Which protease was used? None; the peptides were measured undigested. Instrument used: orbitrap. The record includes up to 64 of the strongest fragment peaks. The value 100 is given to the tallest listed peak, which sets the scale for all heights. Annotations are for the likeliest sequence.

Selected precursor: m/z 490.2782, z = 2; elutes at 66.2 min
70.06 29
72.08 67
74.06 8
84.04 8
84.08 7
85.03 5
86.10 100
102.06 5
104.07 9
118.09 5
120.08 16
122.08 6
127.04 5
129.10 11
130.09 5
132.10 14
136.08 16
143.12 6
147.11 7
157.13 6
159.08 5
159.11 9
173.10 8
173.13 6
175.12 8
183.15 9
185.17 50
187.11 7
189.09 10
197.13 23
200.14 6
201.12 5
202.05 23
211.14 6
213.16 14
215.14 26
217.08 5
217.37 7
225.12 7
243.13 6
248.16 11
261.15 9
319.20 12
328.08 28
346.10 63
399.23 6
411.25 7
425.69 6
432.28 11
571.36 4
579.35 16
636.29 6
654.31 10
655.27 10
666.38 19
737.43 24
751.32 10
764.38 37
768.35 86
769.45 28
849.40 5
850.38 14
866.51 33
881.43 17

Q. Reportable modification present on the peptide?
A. Modifications to report: none.

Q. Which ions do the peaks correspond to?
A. 147.11 y1 +K, 248.16 y2 +T, 319.20 y3 +A, 432.28 y4 +L, 579.35 y5 +F, 666.38 y6 +S, 737.43 y7 +A, 243.13 b2 +EL, 129.10 y1-H2O, 130.09 y1-NH3, 225.12 b2-H2O, 102.06 a1, 215.14 a2, 74.06 imm(T), 84.04 imm(E-H2O), 84.08 imm(K-NH3), 86.10 imm(L/I), 120.08 imm(F)

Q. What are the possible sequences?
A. ELASFLATK
Est. probability: 99%
Alternatives: none

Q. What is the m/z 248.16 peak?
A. The peak at m/z 248.16 comes from y2, that is, the last 2 residues (TK), charge 1+.

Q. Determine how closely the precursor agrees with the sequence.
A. Theoretical m/z = 490.2766, thus error = +3.3 ppm.